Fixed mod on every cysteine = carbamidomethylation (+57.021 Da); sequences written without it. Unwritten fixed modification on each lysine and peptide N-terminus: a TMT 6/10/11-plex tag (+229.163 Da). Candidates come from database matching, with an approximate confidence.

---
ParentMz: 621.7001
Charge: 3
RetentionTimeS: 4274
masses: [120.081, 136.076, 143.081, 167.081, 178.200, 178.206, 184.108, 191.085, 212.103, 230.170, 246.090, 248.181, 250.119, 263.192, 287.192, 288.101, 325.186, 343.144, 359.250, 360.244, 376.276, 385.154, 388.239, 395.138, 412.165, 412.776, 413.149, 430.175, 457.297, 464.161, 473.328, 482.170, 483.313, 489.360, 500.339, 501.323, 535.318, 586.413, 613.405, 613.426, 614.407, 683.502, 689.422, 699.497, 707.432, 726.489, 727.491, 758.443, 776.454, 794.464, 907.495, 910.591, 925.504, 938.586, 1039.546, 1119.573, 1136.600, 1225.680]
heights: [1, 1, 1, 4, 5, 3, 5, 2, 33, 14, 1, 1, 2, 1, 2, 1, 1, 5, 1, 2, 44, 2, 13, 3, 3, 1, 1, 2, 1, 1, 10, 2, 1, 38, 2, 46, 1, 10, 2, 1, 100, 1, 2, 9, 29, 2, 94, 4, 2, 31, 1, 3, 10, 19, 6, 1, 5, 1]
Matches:
1. GTILLPNMSSMLK (confidence 80%)
2. GTILIPNMSSMLK (confidence 15%)
Leucine and isoleucine cannot be told apart here.
Fragment ions (first sequence): 376.276 -> y1 | 489.360 -> y2 | 707.432 -> y4 | 794.464 -> y5 | 925.504 -> y6 | 1039.546 -> y7 | 1136.600 -> y8 | 287.192 -> b1 | 388.239 -> b2 | 501.323 -> b3 | 614.407 -> b4 | 727.491 -> b5 | 938.586 -> b7 | 359.250 -> y1-NH3 | 689.422 -> y4-H2O | 776.454 -> y5-H2O | 907.495 -> y6-H2O | 1119.573 -> y8-NH3 | 483.313 -> b3-H2O | 1225.680 -> b10-H2O | 360.244 -> a2 | 473.328 -> a3 | 586.413 -> a4 | 699.497 -> a5 | 910.591 -> a7 | 184.108 -> internal-PN-CO | 212.103 -> internal-PN | 246.090 -> internal-NM | 325.186 -> internal-LPN | 343.144 -> internal-PNM | 430.175 -> internal-PNMS | 230.170 -> cleaved tag

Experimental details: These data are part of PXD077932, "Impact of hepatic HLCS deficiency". Organism of origin: Mus musculus. Conditions of this sample: run type: fraction series; material: liver; genotype: Hlcs floxed; time: 24 h fasted; tmt mix: eGFP-injected control and iCre-injected Hlcs liver knockout; fraction: 24. The peptides come from proteins digested with trypsin. Data were collected with HCD fragmentation on Orbitrap Fusion Lumos.